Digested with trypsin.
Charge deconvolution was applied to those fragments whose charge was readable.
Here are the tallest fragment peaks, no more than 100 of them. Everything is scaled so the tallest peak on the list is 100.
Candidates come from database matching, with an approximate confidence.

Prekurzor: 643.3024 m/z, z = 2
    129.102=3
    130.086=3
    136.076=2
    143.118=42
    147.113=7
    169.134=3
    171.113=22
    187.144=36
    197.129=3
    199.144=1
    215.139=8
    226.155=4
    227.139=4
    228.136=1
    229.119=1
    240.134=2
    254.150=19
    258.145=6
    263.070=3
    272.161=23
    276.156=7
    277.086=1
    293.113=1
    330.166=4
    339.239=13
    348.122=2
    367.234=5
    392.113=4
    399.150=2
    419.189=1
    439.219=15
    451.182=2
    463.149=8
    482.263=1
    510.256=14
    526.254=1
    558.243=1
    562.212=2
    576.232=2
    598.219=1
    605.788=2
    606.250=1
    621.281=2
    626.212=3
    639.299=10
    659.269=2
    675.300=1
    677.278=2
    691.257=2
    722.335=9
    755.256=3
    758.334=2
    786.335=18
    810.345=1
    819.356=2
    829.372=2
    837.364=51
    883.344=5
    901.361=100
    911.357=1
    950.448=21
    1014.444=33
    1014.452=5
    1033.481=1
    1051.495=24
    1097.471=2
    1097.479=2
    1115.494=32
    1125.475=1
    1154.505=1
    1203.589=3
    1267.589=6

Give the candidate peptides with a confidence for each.
GLTIDM[Oxidation]EAYEK
Match confidence: confident, 99%

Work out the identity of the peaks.
129.102  y1-18
130.086  y1-17
136.076  imm. Y
143.118  a2
147.113  y1
171.113  b2
187.144  internal LT-28
197.129  internal LT-18
215.139  internal LT
229.119  internal ID
254.150  b3-18
258.145  y2-18
263.070  internal DM[Oxidation]
272.161  b3
276.156  y2
277.086  internal M[Oxidation]E
293.113  internal YE
330.166  internal TID
348.122  internal M[Oxidation]EA
367.234  b4-18
392.113  internal DM[Oxidation]E
439.219  y3
451.182  y7^2+
463.149  internal DM[Oxidation]EA
482.263  b5-18
510.256  y4
605.788  y10-18^2+
639.299  y5
722.335  y6-64
758.334  b7-18
786.335  y6
829.372  b8-18
837.364  y7-64
883.344  y7-18
901.361  y7
950.448  y8-64
1014.444  y8
1051.495  y9-64
1097.479  y9-18
1115.494  y9

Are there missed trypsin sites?
None present.

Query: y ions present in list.
y1, y2, y3, y4, y5, y6, y7, y8 and y9.